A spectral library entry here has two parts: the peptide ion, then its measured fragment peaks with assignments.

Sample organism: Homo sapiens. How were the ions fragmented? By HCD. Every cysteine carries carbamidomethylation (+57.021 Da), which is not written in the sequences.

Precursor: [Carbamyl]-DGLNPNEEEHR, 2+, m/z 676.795
129.102:3.87,
131.045:2.46 a1,
136.062:2.42,
143.118:6.10,
145.061:2.02,
157.098:2.97,
157.109:2.09 y1-H2O,
158.093:8.10 y1-NH3,
159.040:6.58 b1,
171.077:3.61,
171.113:6.25,
173.056:17.05,
175.119:49.42 y1,
179.049:10.69,
184.108:2.48,
185.092:2.16,
185.165:6.03,
198.051:3.08 b2-H2O,
212.103:5.59,
213.160:8.68,
215.139:2.18,
216.062:25.10 b2,
217.082:2.49,
228.134:6.10,
240.134:6.15,
242.078:2.92,
243.134:3.43,
244.093:1.80,
244.166:1.75,
245.077:3.09,
258.145:3.28,
262.151:2.70,
268.129:2.56,
271.177:7.21,
273.120:2.95,
276.101:100.00,
276.155:2.34,
276.167:2.95,
283.140:15.61,
284.124:3.55,
285.156:2.86 internal-GLN,
286.140:6.19,
288.203:21.38,
296.197:2.70,
301.151:10.05 a3,
311.136:3.81 b3-H2O,
312.178:17.52 y2,
314.207:2.75,
329.146:13.95 b3,
341.146:2.63 internal-PNE,
346.125:5.63,
361.134:1.94,
363.133:15.52,
371.120:2.16,
372.105:1.81,
374.168:3.54,
382.209:2.84 internal-GLNP,
383.229:4.59,
389.131:9.48,
389.251:3.91,
407.178:1.85 y6(2+),
417.246:20.51,
428.159:3.35,
441.221:8.14 y3,
446.698:3.26 y7-H2O(2+),
447.192:3.99 y7-NH3(2+),
455.704:19.95 y7(2+),
464.182:3.47,
470.188:2.86 internal-PNEE,
474.695:2.15,
475.195:2.32,
495.699:4.78,
504.213:3.25 y8-NH3(2+),
504.277:5.09,
512.725:3.00 y8(2+),
515.246:1.72,
570.263:8.31 y4,
599.233:2.02 internal-PNEEE,
615.310:3.95,
633.321:70.45,
641.290:2.06,
658.319:2.66,
659.300:79.71,
681.296:3.65 y5-H2O,
699.307:12.41 y5,
736.290:3.20 internal-PNEEEH,
779.297:1.94,
796.324:6.17 y6-NH3,
813.347:14.72 y6,
824.319:5.22,
850.365:2.41,
892.387:3.70 y7-H2O,
893.375:9.25 y7-NH3,
910.402:93.11 y7,
980.421:1.91,
1006.439:2.65 y8-H2O,
1007.417:5.11 y8-NH3,
1024.445:25.46 y8,
1035.414:13.05,
1093.462:2.01
Probability correct: 0.99

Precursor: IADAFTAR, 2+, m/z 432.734
110.072:1.64,
120.081:11.23 Imm-F,
141.066:2.40,
157.134:48.66 a2,
158.093:4.13 y1-NH3,
159.077:3.52 internal-AD-CO,
173.092:1.60 internal-TA,
173.129:2.08,
175.119:18.40 y1,
185.129:27.49 b2,
187.072:4.02 internal-AD,
191.119:1.51 internal-AF-CO,
208.954:10.90,
210.951:12.96,
212.947:1.35,
219.113:1.78 internal-AF,
229.130:4.13 y2-NH3,
231.113:1.52 internal-FT-H2O,
246.156:3.81 y2,
249.124:1.42 internal-FT,
258.109:3.17 internal-ADA,
289.120:1.71,
300.156:11.54 b3,
302.151:2.97 internal-AFT-H2O,
320.161:1.86 internal-AFT,
320.921:2.72,
322.917:1.60,
330.178:5.87 y3-NH3,
334.140:2.72 internal-DAF,
343.196:1.50,
347.205:12.28 y3,
362.029:1.66,
373.188:1.50,
417.179:2.36,
435.191:3.68 internal-DAFT,
452.228:2.92,
476.261:2.79 y4-H2O,
477.247:3.33 y4-NH3,
488.218:2.65,
494.274:26.86 y4,
506.225:1.32,
521.285:2.30,
547.300:1.76 y5-H2O,
548.289:1.75 y5-NH3,
551.298:5.70,
565.311:68.85 y5,
619.317:1.39 b6,
636.310:2.05,
662.327:4.54 y6-H2O,
663.320:3.64,
666.323:6.10,
680.338:100.00 y6,
733.363:3.20 y7-H2O,
751.375:51.03 y7,
753.354:5.11
Probability correct: 0.99

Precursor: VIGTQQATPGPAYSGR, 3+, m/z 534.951
101.072:13.15 Imm-Q,
110.072:3.59,
113.071:1.46,
120.081:7.70,
127.087:8.10 internal-PG-CO,
129.066:4.16,
129.103:7.54,
131.081:1.53 internal-GT-CO,
136.076:16.00 Imm-Y,
141.066:3.62 internal-GT-H2O,
141.103:9.98 internal-PA-CO,
146.093:2.80,
147.113:5.45,
155.082:14.17 internal-PG,
155.118:4.94,
157.097:3.15,
157.134:3.17,
158.093:5.35 y1-NH3,
159.077:1.52 internal-GT,
169.097:8.03 internal-PA,
171.113:2.41 internal-IG,
173.092:1.50 internal-AT,
175.119:9.89 y1,
185.129:3.30,
185.165:42.26 a2,
212.103:4.01 internal-TQ-H2O,
213.160:15.64 b2,
215.114:2.90 y2-NH3,
219.117:7.90,
226.119:3.96 internal-GPA,
226.156:2.43,
228.135:1.42,
230.114:2.92 internal-TQ,
232.141:1.50 y2,
240.098:5.92,
244.166:10.40,
247.112:1.49,
252.135:1.42 internal-PGP,
257.125:4.35 internal-QQ,
258.662:4.55,
269.125:6.26 internal-GTQ-H2O,
270.182:3.22 b3,
287.134:2.92 internal-GTQ,
301.152:2.92 internal-QAT,
302.146:2.53 y3-NH3,
304.162:3.49,
311.135:3.12,
314.177:5.25,
319.173:9.97 y3,
323.172:3.98 internal-PGPA,
325.667:29.91 y6(2+),
353.220:1.49 b4-H2O,
354.178:3.81 y7(2+),
371.229:2.48 b4,
382.209:2.67,
397.184:3.38,
402.705:27.12 y8(2+),
415.197:4.72 internal-GTQQ,
436.228:3.74,
451.193:2.62,
453.228:2.79 y9(2+),
465.213:2.77 y4-NH3,
481.280:3.13 b5-H2O,
482.235:26.17 y4,
486.233:5.80 internal-PGPAY,
493.239:2.65,
499.290:5.50 b5,
502.758:2.66,
503.258:3.32,
516.314:4.03,
528.278:3.07,
550.269:2.52,
551.262:8.75,
552.248:2.90,
553.274:23.71 y5,
567.289:2.67,
587.281:5.02,
609.335:2.83 b6-H2O,
612.335:4.08,
627.347:8.17 b6,
647.311:2.80,
650.326:36.28 y6,
653.326:6.99,
680.372:2.39 b7-H2O,
690.320:1.48 y7-NH3,
693.365:6.76,
698.384:5.53 b7,
707.349:49.02 y7,
713.385:2.46,
724.363:3.67,
744.372:2.58,
781.419:3.40 b8-H2O,
787.376:4.55 y8-NH3,
804.401:100.00 y8,
822.410:10.05,
861.414:3.42,
905.445:7.48 y9,
931.458:3.25,
958.470:3.94 y10-H2O,
976.483:4.04 y10
Probability correct: 0.99

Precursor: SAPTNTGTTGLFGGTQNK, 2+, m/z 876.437
101.072:13.66 Imm-Q,
102.055:8.28,
110.072:10.38,
120.081:38.50 Imm-F,
129.103:67.82 y1-H2O,
130.086:13.48 y1-NH3,
131.082:18.90 a2,
136.076:19.70,
138.056:10.46,
147.113:35.74 y1,
159.077:11.48 b2,
171.113:42.58 internal-GL,
172.109:10.59,
175.119:46.14,
181.098:10.68 internal-PT-H2O,
186.123:10.36,
199.108:44.19 internal-PT,
204.087:11.33,
204.134:8.50,
215.140:10.50,
216.099:11.69 internal-TN,
221.976:31.81,
244.130:8.54 y2-NH3,
244.166:18.95,
257.124:11.60,
261.157:41.33 y2,
295.141:31.98 internal-PTN-H2O,
313.151:35.60 internal-PTN,
360.203:14.49,
414.197:17.15 internal-PTNT,
547.283:13.05 y5,
604.307:71.48 y6,
616.303:16.27,
646.320:8.70,
664.381:14.61,
664.871:12.28,
700.349:9.17,
727.342:9.86,
751.372:58.74 y7,
779.892:13.70,
788.893:33.37 y16-NH3(2+),
790.348:32.79,
797.397:34.84 y16(2+),
824.422:17.04,
903.437:10.71,
921.475:38.67 y9,
971.501:13.24,
1007.493:11.90,
1022.525:44.56 y10,
1023.542:16.26,
1123.565:34.42 y11,
1132.566:33.06,
1163.573:10.44 y12-NH3,
1180.595:62.30 y12,
1265.554:9.08,
1281.657:15.82 y13,
1359.640:9.99,
1376.686:100.00,
1395.701:12.48 y14,
1429.722:10.87,
1430.718:12.46
Probability correct: 0.90